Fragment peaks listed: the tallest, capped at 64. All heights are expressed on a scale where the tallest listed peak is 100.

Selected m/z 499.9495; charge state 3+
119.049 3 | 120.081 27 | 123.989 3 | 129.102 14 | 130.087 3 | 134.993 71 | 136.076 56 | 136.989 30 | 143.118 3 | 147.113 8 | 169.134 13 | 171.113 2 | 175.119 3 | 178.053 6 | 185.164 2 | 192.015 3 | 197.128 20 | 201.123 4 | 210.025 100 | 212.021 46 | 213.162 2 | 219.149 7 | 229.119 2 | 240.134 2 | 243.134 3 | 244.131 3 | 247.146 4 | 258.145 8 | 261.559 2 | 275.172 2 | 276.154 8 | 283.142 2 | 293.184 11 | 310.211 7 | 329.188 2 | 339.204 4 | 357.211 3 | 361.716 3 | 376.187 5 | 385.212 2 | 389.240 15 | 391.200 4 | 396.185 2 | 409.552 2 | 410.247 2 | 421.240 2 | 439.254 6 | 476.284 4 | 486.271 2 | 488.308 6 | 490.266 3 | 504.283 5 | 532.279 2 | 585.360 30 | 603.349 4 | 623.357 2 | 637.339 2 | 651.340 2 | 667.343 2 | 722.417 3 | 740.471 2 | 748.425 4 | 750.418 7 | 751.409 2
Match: VFKDLFYPVIEK [0.99]
Mods: none
Molecular formula: C75H112N14O18
Cleavages seen: 9 of 11
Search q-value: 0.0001
Neutral mass: 1496.827 Da
Annotation:
y(1): 147.113
y(2): 276.154
y(3): 389.240
y(4): 488.308
y(5): 585.360
y(5)²⁺: 293.184
y(6): 748.425
b(2): 247.146
b(4): 490.266
b(5): 603.349
b(6): 750.418
y(1)-H2O: 129.102
y(1)-NH3: 130.087
y(2)-H2O: 258.145
a(2): 219.149
int(PVI): 310.211
int(KDL): 357.211
int(DLF): 376.187
int(FKD): 391.200
int(PVIE): 439.254
int(FKDL): 504.283
immonium F: 120.081
immonium Y: 136.076

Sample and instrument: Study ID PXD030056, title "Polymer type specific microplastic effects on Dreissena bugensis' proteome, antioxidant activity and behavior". The sample was prepared from Dreissena rostriformis bugensis. The peptides result from digestion with trypsin. Instrument | Q Exactive HF-X.